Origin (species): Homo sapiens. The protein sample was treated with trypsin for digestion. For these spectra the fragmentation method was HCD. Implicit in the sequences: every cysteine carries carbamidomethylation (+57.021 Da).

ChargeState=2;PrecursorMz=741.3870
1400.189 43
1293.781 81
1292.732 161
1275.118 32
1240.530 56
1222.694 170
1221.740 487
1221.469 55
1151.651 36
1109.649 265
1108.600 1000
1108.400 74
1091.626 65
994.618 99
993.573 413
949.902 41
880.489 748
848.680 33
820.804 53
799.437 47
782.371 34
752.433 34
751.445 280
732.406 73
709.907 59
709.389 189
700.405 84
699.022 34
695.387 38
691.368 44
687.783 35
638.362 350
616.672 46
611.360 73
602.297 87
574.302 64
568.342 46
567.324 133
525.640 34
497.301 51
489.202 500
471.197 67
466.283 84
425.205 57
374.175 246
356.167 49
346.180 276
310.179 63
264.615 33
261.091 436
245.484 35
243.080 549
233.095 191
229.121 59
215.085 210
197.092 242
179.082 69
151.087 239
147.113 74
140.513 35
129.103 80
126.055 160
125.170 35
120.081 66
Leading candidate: [+42.0106]-M[+15.9949]ALDIEIATYRK
ID confidence: 0.99
Modified residues: acetylation on the N-terminus and oxidation on M1; Elemental formula: C65H108N16O21S; Calculated monoisotopic mass: 1480.7596 Da; Precursor error: -0.1 ppm; Intensity explained: 62%
Peak annotations:
1400.189 43 "unassigned"
1293.781 81 "unassigned"
1292.732 161 "y11"
1275.118 32 "unassigned"
1240.530 56 "unassigned"
1222.694 170 "unassigned"
1221.740 487 "unassigned"
1221.469 55 "unassigned"
1151.651 36 "unassigned"
1109.649 265 "unassigned"
1108.600 1000 "y9"
1108.400 74 "unassigned"
1091.626 65 "unassigned"
994.618 99 "unassigned"
993.573 413 "y8"
949.902 41 "unassigned"
880.489 748 "y7"
848.680 33 "unassigned"
820.804 53 "unassigned"
799.437 47 "unassigned"
782.371 34 "unassigned"
752.433 34 "unassigned"
751.445 280 "y6"
732.406 73 "unassigned"
709.907 59 "unassigned"
709.389 189 "prec-64(2+)"
700.405 84 "unassigned"
699.022 34 "unassigned"
695.387 38 "unassigned"
691.368 44 "unassigned"
687.783 35 "unassigned"
638.362 350 "y5"
616.672 46 "unassigned"
611.360 73 "unassigned"
602.297 87 "unassigned"
574.302 64 "unassigned"
568.342 46 "unassigned"
567.324 133 "y4"
525.640 34 "unassigned"
497.301 51 "unassigned"
489.202 500 "b4"
471.197 67 "unassigned"
466.283 84 "unassigned"
425.205 57 "b4-64"
374.175 246 "b3"
356.167 49 "b3-18"
346.180 276 "a3"
310.179 63 "unassigned"
264.615 33 "unassigned"
261.091 436 "b2"
245.484 35 "unassigned"
243.080 549 "b2-18"
233.095 191 "a2"
229.121 59 "unassigned"
215.085 210 "unassigned"
197.092 242 "b2-64"
179.082 69 "unassigned"
151.087 239 "unassigned"
147.113 74 "y1"
140.513 35 "unassigned"
129.103 80 "y1-18"
126.055 160 "unassigned"
125.170 35 "unassigned"
120.081 66 "unassigned"